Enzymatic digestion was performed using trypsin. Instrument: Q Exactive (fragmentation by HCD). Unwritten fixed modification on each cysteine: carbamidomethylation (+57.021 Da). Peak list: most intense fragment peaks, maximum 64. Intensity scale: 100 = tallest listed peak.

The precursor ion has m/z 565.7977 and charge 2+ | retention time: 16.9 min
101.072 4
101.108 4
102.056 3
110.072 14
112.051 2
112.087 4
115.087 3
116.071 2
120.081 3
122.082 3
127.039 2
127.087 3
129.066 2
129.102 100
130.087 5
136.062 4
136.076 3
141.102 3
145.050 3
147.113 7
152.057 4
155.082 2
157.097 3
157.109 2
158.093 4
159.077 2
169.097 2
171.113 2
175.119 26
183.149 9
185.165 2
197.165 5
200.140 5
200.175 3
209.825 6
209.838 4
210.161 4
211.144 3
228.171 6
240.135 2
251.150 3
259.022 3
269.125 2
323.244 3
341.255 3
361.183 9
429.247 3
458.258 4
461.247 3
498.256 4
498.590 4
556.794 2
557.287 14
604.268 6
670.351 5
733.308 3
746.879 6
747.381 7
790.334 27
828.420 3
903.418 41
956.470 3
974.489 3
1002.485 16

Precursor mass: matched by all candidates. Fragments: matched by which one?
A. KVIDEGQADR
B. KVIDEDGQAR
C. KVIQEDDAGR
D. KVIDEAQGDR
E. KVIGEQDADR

The peptide is KVIGEQDADR (E).

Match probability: 90%
Annotation:
* 101.072 = Imm-Q
* 101.108 = a1
* 102.056 = Imm-E
* 112.087 = Imm-R-17
* 157.109 = y1-18
* 158.093 = y1-17
* 175.119 = y1
* 200.175 = a2
* 210.161 = b2-18
* 211.144 = b2-17
* 228.171 = b2
* 323.244 = b3-18
* 341.255 = b3
* 361.183 = y3
* 556.794 = prec-18(2+)
* 604.268 = y5
* 733.308 = y6
* 790.334 = y7
* 903.418 = y8
* 956.470 = b9
* 1002.485 = y9